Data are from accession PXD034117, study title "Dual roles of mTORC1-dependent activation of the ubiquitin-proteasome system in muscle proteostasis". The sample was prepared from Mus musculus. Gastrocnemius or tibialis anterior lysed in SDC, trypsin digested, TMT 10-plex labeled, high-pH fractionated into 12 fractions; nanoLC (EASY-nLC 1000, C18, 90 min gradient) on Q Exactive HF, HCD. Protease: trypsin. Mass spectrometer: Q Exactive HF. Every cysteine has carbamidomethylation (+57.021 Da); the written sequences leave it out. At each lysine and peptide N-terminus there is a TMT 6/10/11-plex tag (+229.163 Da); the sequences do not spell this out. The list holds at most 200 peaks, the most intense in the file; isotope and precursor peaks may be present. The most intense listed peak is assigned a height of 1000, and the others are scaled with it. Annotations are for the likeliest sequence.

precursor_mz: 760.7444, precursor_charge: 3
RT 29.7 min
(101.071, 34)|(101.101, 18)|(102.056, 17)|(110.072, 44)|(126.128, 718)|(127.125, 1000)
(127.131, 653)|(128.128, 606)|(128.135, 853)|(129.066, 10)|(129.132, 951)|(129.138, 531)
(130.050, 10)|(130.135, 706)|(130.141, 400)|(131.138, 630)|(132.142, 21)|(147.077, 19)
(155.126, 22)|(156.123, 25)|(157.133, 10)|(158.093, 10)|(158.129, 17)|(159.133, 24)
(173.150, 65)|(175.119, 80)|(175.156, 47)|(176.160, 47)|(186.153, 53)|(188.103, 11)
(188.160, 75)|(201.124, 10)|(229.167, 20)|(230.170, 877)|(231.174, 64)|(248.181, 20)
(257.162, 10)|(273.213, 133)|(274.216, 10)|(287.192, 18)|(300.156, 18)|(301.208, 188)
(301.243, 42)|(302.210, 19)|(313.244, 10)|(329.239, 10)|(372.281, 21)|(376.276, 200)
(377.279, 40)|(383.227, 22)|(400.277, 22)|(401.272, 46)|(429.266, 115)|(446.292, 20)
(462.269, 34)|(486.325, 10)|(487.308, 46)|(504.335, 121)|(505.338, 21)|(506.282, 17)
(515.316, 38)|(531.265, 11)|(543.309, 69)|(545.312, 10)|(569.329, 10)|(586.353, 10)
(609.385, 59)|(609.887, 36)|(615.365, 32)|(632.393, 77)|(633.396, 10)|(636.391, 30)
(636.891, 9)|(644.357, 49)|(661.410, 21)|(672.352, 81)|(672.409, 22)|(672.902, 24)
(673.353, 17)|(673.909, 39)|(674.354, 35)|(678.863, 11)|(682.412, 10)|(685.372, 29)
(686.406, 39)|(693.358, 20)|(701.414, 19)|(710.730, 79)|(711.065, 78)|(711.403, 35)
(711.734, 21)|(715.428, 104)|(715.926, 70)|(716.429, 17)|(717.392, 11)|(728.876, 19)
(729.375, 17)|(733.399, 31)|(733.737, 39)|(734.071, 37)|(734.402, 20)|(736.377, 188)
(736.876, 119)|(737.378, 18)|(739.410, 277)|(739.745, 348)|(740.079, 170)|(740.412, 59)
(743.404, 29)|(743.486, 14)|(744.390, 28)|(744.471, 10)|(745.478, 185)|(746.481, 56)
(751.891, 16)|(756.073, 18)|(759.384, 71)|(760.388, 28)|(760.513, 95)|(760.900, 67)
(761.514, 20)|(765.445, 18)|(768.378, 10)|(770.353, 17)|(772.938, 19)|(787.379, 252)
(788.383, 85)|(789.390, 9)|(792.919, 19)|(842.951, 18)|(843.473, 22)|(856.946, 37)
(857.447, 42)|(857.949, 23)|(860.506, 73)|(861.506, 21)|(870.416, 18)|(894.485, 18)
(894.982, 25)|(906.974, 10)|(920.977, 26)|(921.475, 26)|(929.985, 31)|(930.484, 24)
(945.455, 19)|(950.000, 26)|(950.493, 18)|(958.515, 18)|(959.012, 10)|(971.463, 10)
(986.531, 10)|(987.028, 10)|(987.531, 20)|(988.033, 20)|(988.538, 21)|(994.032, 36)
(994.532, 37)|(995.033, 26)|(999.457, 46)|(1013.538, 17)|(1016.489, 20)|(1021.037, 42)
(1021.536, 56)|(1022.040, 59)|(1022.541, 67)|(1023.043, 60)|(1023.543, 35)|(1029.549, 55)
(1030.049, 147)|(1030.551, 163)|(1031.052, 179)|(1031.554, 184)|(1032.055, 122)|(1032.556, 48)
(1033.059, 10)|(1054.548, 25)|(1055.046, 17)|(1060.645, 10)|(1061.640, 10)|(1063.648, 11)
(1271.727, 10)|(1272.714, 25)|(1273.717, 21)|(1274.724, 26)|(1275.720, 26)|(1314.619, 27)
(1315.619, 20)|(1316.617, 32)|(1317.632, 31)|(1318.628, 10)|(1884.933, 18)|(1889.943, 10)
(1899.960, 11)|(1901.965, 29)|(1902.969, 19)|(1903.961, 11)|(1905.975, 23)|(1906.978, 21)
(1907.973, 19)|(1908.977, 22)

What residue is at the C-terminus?
Residue: lysine (K).

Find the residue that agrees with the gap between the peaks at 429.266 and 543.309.
The gap comes to 114.043. The residue that fits is asparagine (N), residue mass 114.043.

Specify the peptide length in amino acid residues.
13 residues long.

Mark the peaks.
{"101.071": "immonium Q", "102.056": "immonium E", "126.128": "reporter", "127.125": "reporter", "127.131": "reporter", "128.128": "reporter", "128.135": "reporter", "129.132": "reporter", "129.138": "reporter", "130.135": "reporter", "130.141": "reporter", "131.138": "reporter", "132.142": "reporter 13C", "230.170": "whole tag", "231.174": "whole tag 13C", "273.213": "a1", "274.216": "a1 13C", "301.208": "b1", "302.210": "b1 13C", "376.276": "y1", "377.279": "y1 13C", "401.272": "a2", "429.266": "b2", "486.325": "y2-H2O", "487.308": "y2-NH3", "504.335": "y2", "505.338": "y2 13C", "515.316": "a3", "543.309": "b3", "609.385": "y6^2", "609.887": "y6^2 13C", "615.365": "y3-NH3", "632.393": "y3", "633.396": "y3 13C", "644.357": "a4", "672.352": "b4", "673.353": "b4 13C", "673.909": "y7^2", "739.410": "p-CH4SO^3", "739.745": "p-CH4SO^3 13C", "740.079": "p-CH4SO^3 13C2", "740.412": "p-CH4SO^3 13C3", "745.478": "y4", "746.481": "y4 13C", "759.384": "a5", "760.388": "a5 13C", "768.378": "b9^2", "770.353": "b5-NH3", "787.379": "b5", "788.383": "b5 13C", "789.390": "b5 13C2", "843.473": "y5-NH3", "860.506": "y5", "861.506": "y5 13C", "870.416": "b6-CH4SO", "999.457": "b7-CH4SO"}

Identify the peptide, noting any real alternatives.
AQNEDM(+15.99)EKDLQQK, 0.99